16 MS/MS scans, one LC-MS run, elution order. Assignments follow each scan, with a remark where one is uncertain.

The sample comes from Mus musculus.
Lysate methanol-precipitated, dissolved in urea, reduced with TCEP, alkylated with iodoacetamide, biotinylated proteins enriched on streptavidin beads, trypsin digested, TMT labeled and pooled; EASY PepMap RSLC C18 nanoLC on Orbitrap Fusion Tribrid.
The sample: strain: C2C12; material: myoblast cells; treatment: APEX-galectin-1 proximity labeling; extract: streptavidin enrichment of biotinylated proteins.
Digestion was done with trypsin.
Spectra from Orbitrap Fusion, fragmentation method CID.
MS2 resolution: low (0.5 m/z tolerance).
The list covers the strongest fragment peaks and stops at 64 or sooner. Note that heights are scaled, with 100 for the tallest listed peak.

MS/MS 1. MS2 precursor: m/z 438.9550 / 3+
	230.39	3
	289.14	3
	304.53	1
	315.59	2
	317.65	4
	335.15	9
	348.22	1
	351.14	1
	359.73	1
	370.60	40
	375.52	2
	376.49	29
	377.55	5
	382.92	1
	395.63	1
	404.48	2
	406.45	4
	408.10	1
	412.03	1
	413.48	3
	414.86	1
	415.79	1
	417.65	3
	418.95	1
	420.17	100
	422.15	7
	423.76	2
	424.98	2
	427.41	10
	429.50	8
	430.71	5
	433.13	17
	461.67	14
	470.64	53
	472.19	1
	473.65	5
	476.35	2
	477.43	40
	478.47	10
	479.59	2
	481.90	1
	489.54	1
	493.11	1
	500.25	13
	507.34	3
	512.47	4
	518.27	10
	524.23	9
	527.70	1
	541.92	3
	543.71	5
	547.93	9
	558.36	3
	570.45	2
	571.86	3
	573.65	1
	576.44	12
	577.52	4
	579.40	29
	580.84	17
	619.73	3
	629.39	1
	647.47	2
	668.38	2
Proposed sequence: K[+229.1629]PAAAAVTK[+229.1629] (prob. 0.90)
Backbone bonds with an ion: 4 of 8
Organism: Mus musculus
Assigned peaks: 335.15 = b(5)(2+) | 370.60 = b(6)(2+) | 376.49 = y(1) | 377.55 = y(1)+i | 420.17 = b(7)(2+) | 427.41 = a(2) | 433.13 = parent-H2O(3+) | 470.64 = b(8)(2+) | 477.43 = y(2) | 478.47 = y(2)+i | 576.44 = y(3) | 577.52 = y(3)+i | 579.40 = b(4)-H2O | 647.47 = y(4)

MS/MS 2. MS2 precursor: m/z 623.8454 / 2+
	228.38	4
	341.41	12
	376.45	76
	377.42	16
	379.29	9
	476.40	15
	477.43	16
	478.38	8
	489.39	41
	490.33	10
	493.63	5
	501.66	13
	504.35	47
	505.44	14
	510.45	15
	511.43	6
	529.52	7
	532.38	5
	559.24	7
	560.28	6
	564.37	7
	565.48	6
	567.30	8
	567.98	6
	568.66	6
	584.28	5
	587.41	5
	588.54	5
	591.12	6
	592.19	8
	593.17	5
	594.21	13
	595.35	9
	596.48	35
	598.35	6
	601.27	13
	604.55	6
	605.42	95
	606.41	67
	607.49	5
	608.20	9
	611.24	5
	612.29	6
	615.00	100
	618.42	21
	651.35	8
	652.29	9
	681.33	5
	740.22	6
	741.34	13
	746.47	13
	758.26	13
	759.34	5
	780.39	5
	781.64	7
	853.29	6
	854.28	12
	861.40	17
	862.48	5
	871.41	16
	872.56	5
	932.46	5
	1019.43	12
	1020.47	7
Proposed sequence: INSADQEIK[+229.1629] (prob. 0.99)
Backbone bonds with an ion: 8 of 8
Organism: Mus musculus
Assigned peaks: 376.45 = y(1) | 377.42 = y(1)+i | 489.39 = y(2) | 490.33 = y(2)+i | 510.45 = y(7)(2+) | 567.30 = y(8)(2+) | 601.27 = a(6) or y(3)-NH3 | 611.24 = b(6)-H2O | 612.29 = b(6)-NH3 | 615.00 = parent-H2O(2+) | 618.42 = y(3) | 740.22 = b(7)-H2O | 741.34 = b(7)-NH3 | 746.47 = y(4) | 758.26 = b(7) | 759.34 = b(7)+i | 853.29 = b(8)-H2O | 854.28 = b(8)-NH3 | 861.40 = y(5) | 862.48 = y(5)+i | 871.41 = b(8) | 872.56 = b(8)+i | 932.46 = y(6) | 1019.43 = y(7) | 1020.47 = y(7)+i

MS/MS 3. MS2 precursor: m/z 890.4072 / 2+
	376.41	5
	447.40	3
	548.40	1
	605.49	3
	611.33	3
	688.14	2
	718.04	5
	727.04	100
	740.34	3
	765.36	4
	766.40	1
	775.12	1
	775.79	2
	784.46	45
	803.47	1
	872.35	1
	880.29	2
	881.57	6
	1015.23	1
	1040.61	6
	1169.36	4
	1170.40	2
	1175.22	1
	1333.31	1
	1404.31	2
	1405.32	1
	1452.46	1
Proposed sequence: LVDPGEEC[+57.0215]DC[+57.0215]GTAK[+229.1629] (prob. 0.99)
Backbone bonds with an ion: 9 of 13
Organism: Mus musculus
Assigned peaks: 376.41 = y(1) | 447.40 = y(2) | 548.40 = y(3) | 605.49 = y(4) | 611.33 = b(6) | 718.04 = y(11)-H2O(2+) | 727.04 = y(11)(2+) | 740.34 = b(7) | 765.36 = y(5) | 766.40 = y(5)+i | 784.46 = y(12)(2+) | 881.57 = parent-H2O(2+) | 1040.61 = y(7) | 1169.36 = y(8) | 1170.40 = y(8)+i | 1404.31 = b(13) | 1405.32 = b(13)+i

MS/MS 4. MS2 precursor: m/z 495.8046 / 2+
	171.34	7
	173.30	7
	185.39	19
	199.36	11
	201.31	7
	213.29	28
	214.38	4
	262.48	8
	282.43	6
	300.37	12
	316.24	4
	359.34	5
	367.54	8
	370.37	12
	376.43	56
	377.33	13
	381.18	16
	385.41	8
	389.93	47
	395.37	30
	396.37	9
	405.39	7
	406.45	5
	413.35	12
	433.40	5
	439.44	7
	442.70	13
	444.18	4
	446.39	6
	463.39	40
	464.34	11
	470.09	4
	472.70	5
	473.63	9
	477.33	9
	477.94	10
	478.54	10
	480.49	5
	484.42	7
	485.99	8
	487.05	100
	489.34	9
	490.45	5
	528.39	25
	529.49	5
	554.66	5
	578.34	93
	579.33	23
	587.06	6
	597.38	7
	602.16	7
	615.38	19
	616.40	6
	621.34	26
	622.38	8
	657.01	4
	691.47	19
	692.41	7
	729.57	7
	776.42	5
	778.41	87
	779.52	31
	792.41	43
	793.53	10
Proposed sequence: LVSIDSK[+229.1629] (prob. 0.99)
Backbone bonds with an ion: 6 of 6
Assigned peaks: 213.29 = b(2) | 300.37 = b(3) | 359.34 = y(1)-NH3 | 376.43 = y(1) | 377.33 = y(1)+i | 389.93 = y(5)(2+) | 395.37 = b(4)-H2O | 396.37 = b(4)-H2O+i | 413.35 = b(4) | 439.44 = y(6)(2+) | 446.39 = y(2)-NH3 | 463.39 = y(2) | 464.34 = y(2)+i | 487.05 = parent-H2O(2+) | 528.39 = b(5) | 529.49 = b(5)+i | 578.34 = y(3) | 579.33 = y(3)+i | 597.38 = b(6)-H2O | 615.38 = b(6) | 616.40 = b(6)+i | 691.47 = y(4) | 692.41 = y(4)+i | 778.41 = y(5) | 779.52 = y(5)+i

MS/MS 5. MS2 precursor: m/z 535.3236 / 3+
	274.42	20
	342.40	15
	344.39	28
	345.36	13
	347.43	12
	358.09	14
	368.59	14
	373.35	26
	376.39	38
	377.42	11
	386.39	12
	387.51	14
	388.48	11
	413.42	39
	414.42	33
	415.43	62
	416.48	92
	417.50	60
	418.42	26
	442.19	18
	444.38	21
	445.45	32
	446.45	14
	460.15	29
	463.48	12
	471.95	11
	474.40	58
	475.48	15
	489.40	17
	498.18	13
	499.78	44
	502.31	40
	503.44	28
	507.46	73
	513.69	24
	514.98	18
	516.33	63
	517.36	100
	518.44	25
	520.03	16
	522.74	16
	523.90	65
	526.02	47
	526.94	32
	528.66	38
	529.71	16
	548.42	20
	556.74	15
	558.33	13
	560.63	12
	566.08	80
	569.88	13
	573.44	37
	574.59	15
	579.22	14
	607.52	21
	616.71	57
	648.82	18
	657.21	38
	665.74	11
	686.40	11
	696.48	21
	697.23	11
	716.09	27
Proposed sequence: K[+229.1629]TVSSGELVTVVR (prob. 0.45) or something unlisted (prob. 0.55)
Assigned peaks: 373.35 = y(3) | 474.40 = y(4) | 475.48 = y(4)+i | 516.33 = b(8)(2+) | 523.90 = y(10)(2+) | 558.33 = b(3) | 566.08 = b(9)(2+) | 573.44 = y(5) or y(11)(2+) | 616.71 = b(10)(2+) | 686.40 = y(6)

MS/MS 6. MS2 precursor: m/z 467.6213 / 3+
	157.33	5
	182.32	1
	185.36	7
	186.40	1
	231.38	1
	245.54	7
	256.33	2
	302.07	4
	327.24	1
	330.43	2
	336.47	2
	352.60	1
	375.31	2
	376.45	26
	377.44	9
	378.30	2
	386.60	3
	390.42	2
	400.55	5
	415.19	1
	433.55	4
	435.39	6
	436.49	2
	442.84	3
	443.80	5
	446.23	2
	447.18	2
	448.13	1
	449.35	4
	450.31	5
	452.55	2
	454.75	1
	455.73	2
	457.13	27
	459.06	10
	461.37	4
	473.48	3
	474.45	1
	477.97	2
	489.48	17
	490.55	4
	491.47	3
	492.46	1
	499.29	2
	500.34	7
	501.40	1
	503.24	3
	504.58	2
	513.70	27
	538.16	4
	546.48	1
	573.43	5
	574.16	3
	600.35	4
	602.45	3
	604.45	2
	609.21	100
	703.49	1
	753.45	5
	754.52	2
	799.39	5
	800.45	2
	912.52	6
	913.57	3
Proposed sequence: AIAAAHTYLLK[+229.1629] (prob. 0.98)
Backbone bonds with an ion: 6 of 10
Organism: Mus musculus
Assigned peaks: 157.33 = a(2) | 185.36 = b(2) | 376.45 = y(1) | 377.44 = y(1)+i | 457.13 = b(9)(2+) | 489.48 = y(2) | 490.55 = y(2)+i | 513.70 = b(10)(2+) | 538.16 = y(7)(2+) | 573.43 = y(8)(2+) | 602.45 = y(3) | 609.21 = y(9)(2+) | 799.39 = b(8) | 800.45 = b(8)+i | 912.52 = b(9) | 913.57 = b(9)+i

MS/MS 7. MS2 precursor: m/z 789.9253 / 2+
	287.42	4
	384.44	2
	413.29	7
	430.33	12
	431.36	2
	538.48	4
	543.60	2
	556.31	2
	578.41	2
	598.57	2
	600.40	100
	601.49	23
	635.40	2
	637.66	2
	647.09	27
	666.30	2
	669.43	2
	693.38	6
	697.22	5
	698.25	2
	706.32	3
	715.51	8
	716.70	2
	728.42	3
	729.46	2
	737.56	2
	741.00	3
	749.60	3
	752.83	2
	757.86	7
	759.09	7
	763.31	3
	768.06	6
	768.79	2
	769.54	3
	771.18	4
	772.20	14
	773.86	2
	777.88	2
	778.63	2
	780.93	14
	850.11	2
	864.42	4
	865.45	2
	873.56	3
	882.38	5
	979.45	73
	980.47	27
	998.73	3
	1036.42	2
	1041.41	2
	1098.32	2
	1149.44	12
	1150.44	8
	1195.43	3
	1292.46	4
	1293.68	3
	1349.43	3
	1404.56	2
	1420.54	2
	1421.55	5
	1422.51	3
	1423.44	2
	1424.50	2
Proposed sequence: [+229.1629]-GPPGPAGTN[+0.9840]GIPGTR (prob. 0.99)
Backbone bonds with an ion: 9 of 14
Organism: Mus musculus
Assigned peaks: 413.29 = y(4)-NH3 | 430.33 = y(4) | 431.36 = y(4)+i | 538.48 = b(4) | 600.40 = y(6) | 601.49 = y(6)+i | 635.40 = b(5) | 647.09 = y(14)(2+) | 697.22 = y(7)-H2O | 706.32 = b(6) | 715.51 = y(7) | 716.70 = y(7)+i | 763.31 = b(7) | 780.93 = parent-H2O(2+) | 864.42 = b(8) | 865.45 = b(8)+i | 873.56 = y(9) | 979.45 = b(9) | 980.47 = b(9)+i | 1041.41 = y(11) | 1149.44 = b(11) | 1150.44 = b(11)+i | 1404.56 = b(14)

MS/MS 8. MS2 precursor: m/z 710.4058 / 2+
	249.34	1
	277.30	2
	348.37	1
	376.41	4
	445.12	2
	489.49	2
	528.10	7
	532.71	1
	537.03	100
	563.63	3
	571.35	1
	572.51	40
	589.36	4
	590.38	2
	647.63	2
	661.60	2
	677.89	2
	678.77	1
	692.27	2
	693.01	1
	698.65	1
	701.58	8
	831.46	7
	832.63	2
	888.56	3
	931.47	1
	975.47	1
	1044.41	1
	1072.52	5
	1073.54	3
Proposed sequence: YLAPSGPSGTLK[+229.1629] (prob. 0.99)
Backbone bonds with an ion: 5 of 11
Organism: Mus musculus
Assigned peaks: 376.41 = y(1) | 528.10 = y(9)-H2O(2+) | 537.03 = y(9)(2+) | 572.51 = y(10)(2+) | 589.36 = b(6) | 701.58 = parent-H2O(2+) | 831.46 = y(6) | 832.63 = y(6)+i | 888.56 = y(7) | 1072.52 = y(9) | 1073.54 = y(9)+i

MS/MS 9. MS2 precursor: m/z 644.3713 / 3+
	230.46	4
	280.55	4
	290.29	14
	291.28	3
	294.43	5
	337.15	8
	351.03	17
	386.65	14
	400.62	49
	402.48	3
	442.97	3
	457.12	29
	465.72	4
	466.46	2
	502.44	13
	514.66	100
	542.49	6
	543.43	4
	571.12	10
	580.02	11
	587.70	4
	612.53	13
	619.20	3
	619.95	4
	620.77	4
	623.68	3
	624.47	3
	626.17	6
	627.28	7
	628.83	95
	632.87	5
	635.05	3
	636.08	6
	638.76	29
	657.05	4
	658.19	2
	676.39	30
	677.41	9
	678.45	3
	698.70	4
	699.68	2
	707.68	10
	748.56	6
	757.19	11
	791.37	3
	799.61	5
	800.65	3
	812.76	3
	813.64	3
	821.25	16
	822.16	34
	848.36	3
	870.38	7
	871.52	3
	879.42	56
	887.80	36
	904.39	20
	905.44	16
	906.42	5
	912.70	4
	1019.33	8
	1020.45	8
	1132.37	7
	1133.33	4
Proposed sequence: [+229.1629]-K[+229.1629]LVINGGN[+0.9840]GTVEDR (prob. 0.95)
Backbone bonds with an ion: 12 of 13
Organism: Mus musculus
Assigned peaks: 290.29 = y(2) | 294.43 = b(1)(2+) | 351.03 = b(2)(2+) | 400.62 = b(3)(2+) | 457.12 = b(4)(2+) | 571.12 = b(7)(2+) | 619.20 = y(5) | 628.83 = b(8)(2+) | 638.76 = parent-H2O(3+) | 657.05 = b(9)(2+) | 676.39 = y(6) | 677.41 = y(6)+i | 707.68 = b(10)(2+) | 757.19 = b(11)(2+) | 791.37 = y(7) | 799.61 = b(3) | 800.65 = b(3)+i | 848.36 = y(8) | 879.42 = b(13)(2+) | 912.70 = b(4) | 1019.33 = y(10)

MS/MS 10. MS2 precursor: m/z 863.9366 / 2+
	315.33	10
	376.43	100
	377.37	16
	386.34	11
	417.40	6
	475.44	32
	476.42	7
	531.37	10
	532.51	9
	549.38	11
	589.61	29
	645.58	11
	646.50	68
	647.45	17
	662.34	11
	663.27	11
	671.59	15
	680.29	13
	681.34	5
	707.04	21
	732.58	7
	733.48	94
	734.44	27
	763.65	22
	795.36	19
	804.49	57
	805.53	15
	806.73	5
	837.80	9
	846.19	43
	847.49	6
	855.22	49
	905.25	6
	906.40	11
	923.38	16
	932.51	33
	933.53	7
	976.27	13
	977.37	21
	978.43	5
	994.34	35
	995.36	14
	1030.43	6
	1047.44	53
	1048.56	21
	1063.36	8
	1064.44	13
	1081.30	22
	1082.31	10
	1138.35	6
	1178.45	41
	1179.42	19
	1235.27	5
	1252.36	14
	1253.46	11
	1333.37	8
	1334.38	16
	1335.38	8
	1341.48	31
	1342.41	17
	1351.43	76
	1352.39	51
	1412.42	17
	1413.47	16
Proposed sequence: NSIAYMDQASGNVK[+229.1629] (prob. 0.99)
Backbone bonds with an ion: 12 of 13
Organism: Mus musculus
Assigned peaks: 315.33 = b(3) | 376.43 = y(1) | 377.37 = y(1)+i | 386.34 = b(4) | 475.44 = y(2) | 476.42 = y(2)+i | 531.37 = b(5)-H2O | 549.38 = b(5) | 589.61 = y(3) or y(9)(2+) | 646.50 = y(4) | 647.45 = y(4)+i | 662.34 = b(6)-H2O | 671.59 = y(10)(2+) | 680.29 = b(6) | 681.34 = b(6)+i | 707.04 = y(11)(2+) | 733.48 = y(5) | 734.44 = y(5)+i | 763.65 = y(12)(2+) | 795.36 = b(7) | 804.49 = y(6) | 805.53 = y(6)+i | 855.22 = parent-H2O(2+) | 905.25 = b(8)-H2O | 906.40 = b(8)-NH3 | 923.38 = b(8) | 932.51 = y(7) | 933.53 = y(7)+i | 976.27 = b(9)-H2O | 977.37 = b(9)-NH3 | 978.43 = b(9)-NH3+i | 994.34 = b(9) | 995.36 = b(9)+i | 1030.43 = y(8)-NH3 | 1047.44 = y(8) | 1048.56 = y(8)+i | 1063.36 = b(10)-H2O | 1064.44 = b(10)-NH3 | 1081.30 = b(10) | 1082.31 = b(10)+i | 1138.35 = b(11) | 1178.45 = y(9) | 1179.42 = y(9)+i | 1252.36 = b(12) | 1253.46 = b(12)+i | 1333.37 = b(13)-H2O | 1341.48 = y(10) | 1342.41 = y(10)+i | 1351.43 = b(13) | 1352.39 = b(13)+i

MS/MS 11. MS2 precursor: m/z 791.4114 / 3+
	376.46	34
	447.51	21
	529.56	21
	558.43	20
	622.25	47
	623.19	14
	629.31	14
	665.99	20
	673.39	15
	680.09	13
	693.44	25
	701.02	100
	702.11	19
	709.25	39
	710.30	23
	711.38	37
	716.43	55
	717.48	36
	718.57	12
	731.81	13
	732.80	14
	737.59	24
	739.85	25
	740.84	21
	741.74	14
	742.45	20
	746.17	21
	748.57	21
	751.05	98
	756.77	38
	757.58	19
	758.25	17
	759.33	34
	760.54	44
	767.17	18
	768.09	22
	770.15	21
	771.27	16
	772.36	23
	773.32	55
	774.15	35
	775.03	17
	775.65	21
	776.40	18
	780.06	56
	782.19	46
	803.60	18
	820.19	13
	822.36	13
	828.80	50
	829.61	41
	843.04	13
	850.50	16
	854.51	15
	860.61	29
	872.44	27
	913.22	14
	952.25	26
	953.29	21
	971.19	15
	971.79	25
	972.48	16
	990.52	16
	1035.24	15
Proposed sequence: SSNAGHQGVWVFEIGSPATAK[+229.1629] (prob. 0.60) or something unlisted (prob. 0.40)
Assigned peaks: 376.46 = y(1) | 447.51 = y(2) | 716.43 = y(5) | 768.09 = y(12)(2+) | 803.60 = y(6) | 828.80 = b(16)(2+) | 860.61 = y(7) | 913.22 = b(18)(2+)

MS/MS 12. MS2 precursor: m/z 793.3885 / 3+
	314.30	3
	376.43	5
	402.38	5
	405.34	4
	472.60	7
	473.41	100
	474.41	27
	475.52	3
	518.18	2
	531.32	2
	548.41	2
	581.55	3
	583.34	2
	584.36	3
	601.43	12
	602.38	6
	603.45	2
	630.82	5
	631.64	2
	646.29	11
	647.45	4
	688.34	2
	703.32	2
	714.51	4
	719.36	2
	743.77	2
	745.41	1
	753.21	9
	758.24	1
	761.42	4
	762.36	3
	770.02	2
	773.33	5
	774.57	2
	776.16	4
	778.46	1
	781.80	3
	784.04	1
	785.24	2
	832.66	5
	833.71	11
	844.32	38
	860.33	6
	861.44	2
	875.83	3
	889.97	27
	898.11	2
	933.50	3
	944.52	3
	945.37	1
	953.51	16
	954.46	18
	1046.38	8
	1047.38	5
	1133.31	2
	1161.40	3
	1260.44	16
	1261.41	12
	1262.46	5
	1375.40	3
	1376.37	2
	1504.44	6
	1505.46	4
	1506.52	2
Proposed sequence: [+229.1629]-GWN[+0.9840]GQC[+57.0215]LDVDEC[+57.0215]LQPK[+229.1629] (prob. 0.45) or something unlisted (prob. 0.55)
Assigned peaks: 376.43 = y(1) | 473.41 = y(2) | 474.41 = y(2)+i | 581.55 = b(8)(2+) | 584.36 = y(3)-NH3 | 601.43 = y(3) | 602.38 = y(3)+i | 630.82 = b(9)(2+) | 688.34 = b(10)(2+) | 714.51 = y(4) | 753.21 = b(11)(2+) | 773.33 = b(5) | 933.50 = b(6) | 953.51 = y(14)(2+) or b(14)(2+) | 1161.40 = b(8) | 1260.44 = b(9) | 1261.41 = b(9)+i

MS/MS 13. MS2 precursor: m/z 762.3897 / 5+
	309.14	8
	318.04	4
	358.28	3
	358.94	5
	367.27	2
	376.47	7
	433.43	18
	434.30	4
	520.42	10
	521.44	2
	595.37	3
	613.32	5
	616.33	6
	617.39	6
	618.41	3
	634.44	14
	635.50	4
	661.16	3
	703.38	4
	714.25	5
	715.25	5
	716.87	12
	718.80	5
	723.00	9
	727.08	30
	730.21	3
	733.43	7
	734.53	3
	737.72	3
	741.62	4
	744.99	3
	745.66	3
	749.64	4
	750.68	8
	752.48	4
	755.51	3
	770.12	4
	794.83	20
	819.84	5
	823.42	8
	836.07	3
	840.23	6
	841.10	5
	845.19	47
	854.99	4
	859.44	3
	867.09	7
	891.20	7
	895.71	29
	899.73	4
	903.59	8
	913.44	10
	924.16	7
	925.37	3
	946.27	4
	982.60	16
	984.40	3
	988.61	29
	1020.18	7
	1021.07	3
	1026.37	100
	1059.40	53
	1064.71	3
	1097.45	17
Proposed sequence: VLDGMTVVHSIELQATDGHDRPLTDC[+57.0215]TIVNSGK[+229.1629] (prob. 0.90)
Backbone bonds with an ion: 6 of 32
Organism: Mus musculus
Assigned peaks: 376.47 = y(1) | 433.43 = y(2) | 434.30 = y(2)+i | 520.42 = y(3) | 521.44 = y(3)+i | 634.44 = y(4) | 635.50 = y(4)+i | 733.43 = y(5) | 734.53 = y(5)+i | 988.61 = b(27)(3+)

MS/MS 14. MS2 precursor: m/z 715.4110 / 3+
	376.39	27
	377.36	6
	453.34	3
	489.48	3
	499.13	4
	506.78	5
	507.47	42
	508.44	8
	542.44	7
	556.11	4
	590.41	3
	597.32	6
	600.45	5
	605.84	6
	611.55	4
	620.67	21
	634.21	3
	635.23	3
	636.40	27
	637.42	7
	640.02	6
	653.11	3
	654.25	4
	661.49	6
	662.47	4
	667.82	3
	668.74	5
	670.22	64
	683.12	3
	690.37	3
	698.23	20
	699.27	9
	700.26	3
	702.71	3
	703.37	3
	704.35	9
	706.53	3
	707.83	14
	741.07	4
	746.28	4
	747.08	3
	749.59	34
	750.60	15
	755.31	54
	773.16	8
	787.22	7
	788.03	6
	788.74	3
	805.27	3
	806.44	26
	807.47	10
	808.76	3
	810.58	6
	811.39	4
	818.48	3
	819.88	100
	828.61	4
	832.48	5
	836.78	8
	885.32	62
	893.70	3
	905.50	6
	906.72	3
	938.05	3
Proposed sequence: K[+229.1629]LEPIWNEVGLEMK[+229.1629] (prob. 0.75) or [+229.1629]-KLEPIWNEVGLEMK[+229.1629] (prob. 0.25)
Organism: Mus musculus
Assigned peaks for the first candidate: 376.39 = y(1) | 377.36 = y(1)+i | 507.47 = y(2) | 508.44 = y(2)+i | 600.45 = b(3) | 620.67 = b(8)(2+) | 636.40 = y(3) | 637.42 = y(3)+i | 670.22 = b(9)(2+) | 698.23 = b(10)(2+) | 749.59 = y(4) | 750.60 = y(4)+i | 755.31 = b(11)(2+) | 773.16 = y(11)(2+) | 806.44 = y(5) | 807.47 = y(5)+i | 810.58 = b(5) | 819.88 = b(12)(2+) | 885.32 = b(13)(2+) | 905.50 = y(6)

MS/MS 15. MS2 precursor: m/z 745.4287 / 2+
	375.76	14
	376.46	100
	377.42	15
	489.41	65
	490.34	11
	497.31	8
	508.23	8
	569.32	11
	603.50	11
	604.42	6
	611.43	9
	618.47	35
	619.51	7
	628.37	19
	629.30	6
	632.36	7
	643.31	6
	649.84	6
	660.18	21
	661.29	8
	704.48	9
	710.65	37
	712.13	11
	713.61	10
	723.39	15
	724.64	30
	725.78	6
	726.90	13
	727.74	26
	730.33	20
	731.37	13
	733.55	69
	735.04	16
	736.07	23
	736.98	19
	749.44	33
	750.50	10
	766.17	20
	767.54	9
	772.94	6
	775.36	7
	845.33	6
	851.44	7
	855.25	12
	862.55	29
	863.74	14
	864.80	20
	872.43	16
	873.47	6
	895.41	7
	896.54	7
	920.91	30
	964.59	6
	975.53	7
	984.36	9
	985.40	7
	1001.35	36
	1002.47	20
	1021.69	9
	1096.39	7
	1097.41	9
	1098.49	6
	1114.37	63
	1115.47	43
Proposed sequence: NIASEIIMEIK[+229.1629] (prob. 0.99)
Backbone bonds with an ion: 6 of 10
Organism: Mus musculus
Assigned peaks: 376.46 = y(1) | 377.42 = y(1)+i | 489.41 = y(2) | 490.34 = y(2)+i | 497.31 = b(5)-H2O | 618.47 = y(3) | 619.51 = y(3)+i | 628.37 = b(6) | 629.30 = b(6)+i | 723.39 = b(7)-H2O | 749.44 = y(4) | 750.50 = y(4)+i | 862.55 = y(5) | 863.74 = y(5)+i | 872.43 = b(8) | 873.47 = b(8)+i | 975.53 = y(6)

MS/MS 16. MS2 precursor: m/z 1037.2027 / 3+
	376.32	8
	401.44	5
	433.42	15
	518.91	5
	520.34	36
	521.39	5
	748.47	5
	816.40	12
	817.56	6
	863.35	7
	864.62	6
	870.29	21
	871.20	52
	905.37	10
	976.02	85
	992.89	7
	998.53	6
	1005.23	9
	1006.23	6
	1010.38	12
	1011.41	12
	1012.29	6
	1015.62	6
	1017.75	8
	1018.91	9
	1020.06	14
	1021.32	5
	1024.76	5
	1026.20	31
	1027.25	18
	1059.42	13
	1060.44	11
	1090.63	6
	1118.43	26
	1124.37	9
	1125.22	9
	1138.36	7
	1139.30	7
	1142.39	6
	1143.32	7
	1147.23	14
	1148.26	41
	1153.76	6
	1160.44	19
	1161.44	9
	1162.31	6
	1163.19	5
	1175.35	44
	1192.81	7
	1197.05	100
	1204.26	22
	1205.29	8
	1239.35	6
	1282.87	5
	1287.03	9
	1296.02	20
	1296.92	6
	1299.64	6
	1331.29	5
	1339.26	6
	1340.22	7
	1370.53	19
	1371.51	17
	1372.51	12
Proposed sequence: VTSMQGVINETPLPIDLYQFDDISGK[+229.1629] (prob. 0.99)
Backbone bonds with an ion: 13 of 25
Organism: Mus musculus
Assigned peaks: 376.32 = y(1) | 433.42 = y(2) | 520.34 = y(3) | 521.39 = y(3)+i | 748.47 = y(5) | 816.40 = b(8) | 817.56 = b(8)+i | 863.35 = y(6) | 870.29 = y(13)(2+) | 905.37 = b(17)(2+) | 976.02 = y(15)(2+) | 1010.38 = y(7) | 1026.20 = y(16)(2+) | 1059.42 = b(10) | 1060.44 = b(10)+i | 1090.63 = y(17)(2+) | 1124.37 = b(20)(2+) | 1142.39 = b(11)-H2O | 1160.44 = b(11) | 1161.44 = b(11)+i | 1204.26 = y(19)(2+) | 1296.02 = b(23)(2+) | 1339.26 = b(24)(2+) | 1370.53 = b(13) | 1371.51 = b(13)+i